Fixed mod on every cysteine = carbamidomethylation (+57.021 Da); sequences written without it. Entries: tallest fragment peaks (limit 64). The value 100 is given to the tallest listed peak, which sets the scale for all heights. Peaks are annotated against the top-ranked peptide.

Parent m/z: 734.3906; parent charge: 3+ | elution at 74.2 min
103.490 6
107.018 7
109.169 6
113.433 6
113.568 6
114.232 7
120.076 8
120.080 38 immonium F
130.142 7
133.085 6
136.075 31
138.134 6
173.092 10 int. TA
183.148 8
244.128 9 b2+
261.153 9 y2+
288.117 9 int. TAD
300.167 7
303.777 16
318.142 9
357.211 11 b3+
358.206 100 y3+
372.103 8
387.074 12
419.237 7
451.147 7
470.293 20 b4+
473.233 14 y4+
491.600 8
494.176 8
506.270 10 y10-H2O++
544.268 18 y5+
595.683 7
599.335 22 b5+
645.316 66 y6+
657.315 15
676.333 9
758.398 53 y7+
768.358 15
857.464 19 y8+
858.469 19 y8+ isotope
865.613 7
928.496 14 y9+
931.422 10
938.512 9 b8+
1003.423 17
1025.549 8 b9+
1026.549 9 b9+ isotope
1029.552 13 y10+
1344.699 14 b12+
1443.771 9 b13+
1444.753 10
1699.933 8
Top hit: DKLIEPLESFTAVITADPNK
Conf.: confident, 99%
Lower-ranked matches: none found
Modifications: none | Chemical formula: C99H161N23O33 | Intensity explained: 64% | Backbone bonds with an ion: 15 of 19 | Protein match: Uncharacterized protein LOC116303960 (LOC116303960, A0A6P8IT64) | Order not fixed by the main ion series: D1-K2, P6-E8, N19-K20

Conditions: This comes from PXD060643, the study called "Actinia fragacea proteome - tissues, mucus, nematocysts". Species of origin: Actinia fragacea. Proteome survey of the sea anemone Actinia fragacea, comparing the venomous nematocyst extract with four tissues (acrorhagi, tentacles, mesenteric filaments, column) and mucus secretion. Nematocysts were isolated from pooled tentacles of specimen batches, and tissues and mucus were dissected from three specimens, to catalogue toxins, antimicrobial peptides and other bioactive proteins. The proteins were cleaved with trypsin. Instrument used: Q Exactive HF. Fragmentation used: HCD.